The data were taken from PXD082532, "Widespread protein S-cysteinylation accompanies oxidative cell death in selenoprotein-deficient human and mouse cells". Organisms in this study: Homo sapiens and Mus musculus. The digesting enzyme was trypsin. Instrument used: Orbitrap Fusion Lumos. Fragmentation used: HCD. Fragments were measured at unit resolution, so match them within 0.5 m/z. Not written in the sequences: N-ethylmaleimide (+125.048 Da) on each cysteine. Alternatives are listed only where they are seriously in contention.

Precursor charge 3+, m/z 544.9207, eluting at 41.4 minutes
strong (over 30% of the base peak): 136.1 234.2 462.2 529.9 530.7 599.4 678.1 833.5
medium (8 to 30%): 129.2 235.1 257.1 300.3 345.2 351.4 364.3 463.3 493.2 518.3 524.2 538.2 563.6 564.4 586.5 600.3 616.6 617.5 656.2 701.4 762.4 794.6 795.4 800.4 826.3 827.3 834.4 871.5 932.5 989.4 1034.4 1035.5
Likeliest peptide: CTAHYVAYHVESK - almost certain, 99%
Molecular formula: C73H105N19O22S | Precursor error: +0.0 ppm | Explained intensity: 47% | Backbone bonds with an ion: 7 of 12 | Order not fixed by the main ion series: C1-H4, V10-E11, S12-K13
Identified fragments: 234.2 = y2; 462.2 = y4; 599.4 = y5; 300.3 = y5(2+); 762.4 = y6; 833.5 = y7; 932.5 = y8; 538.2 = b4; 701.4 = b5; 351.4 = b5(2+); 800.4 = b6; 871.5 = b7; 1034.4 = b8; 586.5 = b9(2+); 129.2 = y1-H2O; 345.2 = y3-H2O; 136.1 = immonium Y; 463.3 = y4+i; 834.4 = y7+i